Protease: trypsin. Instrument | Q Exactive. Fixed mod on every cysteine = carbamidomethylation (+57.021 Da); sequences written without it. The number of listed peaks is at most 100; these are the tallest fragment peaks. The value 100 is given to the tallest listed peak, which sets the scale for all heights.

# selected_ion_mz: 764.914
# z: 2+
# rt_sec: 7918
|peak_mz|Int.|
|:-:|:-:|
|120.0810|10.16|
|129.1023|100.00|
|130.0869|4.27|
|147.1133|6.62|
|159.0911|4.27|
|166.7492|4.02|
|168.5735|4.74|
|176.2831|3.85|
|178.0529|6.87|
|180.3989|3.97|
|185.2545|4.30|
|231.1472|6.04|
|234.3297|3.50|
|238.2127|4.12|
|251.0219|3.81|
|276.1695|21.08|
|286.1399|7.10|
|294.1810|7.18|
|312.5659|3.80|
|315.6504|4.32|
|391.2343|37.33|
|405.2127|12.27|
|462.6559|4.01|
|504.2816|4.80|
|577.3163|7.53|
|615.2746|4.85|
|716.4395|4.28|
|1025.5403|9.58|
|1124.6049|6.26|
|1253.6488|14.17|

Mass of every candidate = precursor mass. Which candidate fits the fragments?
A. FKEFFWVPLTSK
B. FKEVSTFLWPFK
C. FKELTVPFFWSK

Which one? B, FKEVSTFLWPFK.

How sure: 0.99
Peaks accounted for: 147.1133: y1+, 294.1810: y2+, 391.2343: y3+, 577.3163: y4+, 1025.5403: y8+, 1124.6049: y9+, 1253.6488: y10+, 276.1695: b2+, 405.2127: b3+, 504.2816: b4+, 129.1023: y1-H2O+, 130.0869: y1-NH3+, 120.0810: F immonium, 159.0911: W immonium